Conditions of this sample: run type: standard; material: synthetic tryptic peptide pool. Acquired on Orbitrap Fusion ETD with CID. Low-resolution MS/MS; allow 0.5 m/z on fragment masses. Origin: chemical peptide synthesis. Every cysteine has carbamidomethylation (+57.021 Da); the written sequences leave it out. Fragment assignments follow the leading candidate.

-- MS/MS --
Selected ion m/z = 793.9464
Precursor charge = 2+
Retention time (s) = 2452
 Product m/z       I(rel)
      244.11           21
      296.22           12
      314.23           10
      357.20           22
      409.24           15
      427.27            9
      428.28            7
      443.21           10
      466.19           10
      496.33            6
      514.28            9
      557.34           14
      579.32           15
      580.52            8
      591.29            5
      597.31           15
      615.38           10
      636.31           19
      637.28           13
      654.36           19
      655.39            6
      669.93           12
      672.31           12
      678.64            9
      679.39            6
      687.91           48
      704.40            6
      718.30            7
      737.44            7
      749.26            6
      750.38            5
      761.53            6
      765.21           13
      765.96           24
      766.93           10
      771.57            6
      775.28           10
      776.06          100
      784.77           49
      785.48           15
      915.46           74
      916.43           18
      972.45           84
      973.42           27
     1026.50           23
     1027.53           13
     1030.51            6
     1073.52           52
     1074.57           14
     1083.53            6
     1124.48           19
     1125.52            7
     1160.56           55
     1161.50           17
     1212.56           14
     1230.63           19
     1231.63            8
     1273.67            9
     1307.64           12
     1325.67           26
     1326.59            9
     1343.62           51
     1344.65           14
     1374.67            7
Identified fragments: y2 +PK 244.11, y3 +L 357.20, y5 +SI 557.34, y8 +PTC 915.46, y9 +G 972.45, y10 +T 1073.52, y11 +S 1160.56, y12 +L 1273.67, y13 +T 1374.67, y13 2+ 687.91, y14 2+ +V 737.44, b3 +LVT 314.23, b4 +L 427.27, b5 +S 514.28, b6 +T 615.38, b7 +G 672.31, b10 +PTC 1030.51, b12 +SI 1230.63, b13 +L 1343.62, b3-H2O 296.22, b4-H2O 409.24, b5-H2O 496.33, b6-H2O 597.31, b7-H2O 654.36, b12-H2O 1212.56, b13-H2O 1325.67, precursor-H2O 2+ 784.77, b7-H2O isotope 655.39, y8 isotope 916.43, y9 isotope 973.42, y10 isotope 1074.57, y11 isotope 1161.50, b12 isotope 1231.63, b13-H2O isotope 1326.59, b13 isotope 1344.65
Proposed sequence: LVTLSTGPTCSILPK
Probability: 99%
Formula: C70H123N17O22S; Error: +2.1 ppm; Share of listed intensity explained: 66%; Bond coverage: 10 of 14; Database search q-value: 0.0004; Neutral mass: 1585.878 Da